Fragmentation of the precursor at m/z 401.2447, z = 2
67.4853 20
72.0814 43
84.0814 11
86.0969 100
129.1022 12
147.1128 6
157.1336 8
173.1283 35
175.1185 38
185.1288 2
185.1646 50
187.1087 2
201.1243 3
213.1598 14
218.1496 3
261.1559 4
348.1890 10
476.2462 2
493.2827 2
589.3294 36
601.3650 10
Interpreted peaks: y(1) at 147.1128; y(4) at 348.1890; y(5) at 476.2462; y(6) at 589.3294; b(2) at 213.1598; y(1)-H2O at 129.1022; y(2)-NH3 at 187.1087; a(2) at 185.1646; imm. V at 72.0814; imm. K-NH3 at 84.0814; imm. L/I at 86.0969
Proposed sequence: VILQGSGK [0.75]; VILQSNK [0.10]
The evidence is split between these peptides.

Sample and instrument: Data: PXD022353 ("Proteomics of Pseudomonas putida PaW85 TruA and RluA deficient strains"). The sample material stems from Pseudomonas putida KT2440. Sample details: strain: PaW85 (KT2440 isogenic); material: whole cells; genotype: rluA deletion; medium: M9 glucose + casamino acids; time: mid-log phase. The protease used was trypsin. Acquisition was done on LTQ Orbitrap XL.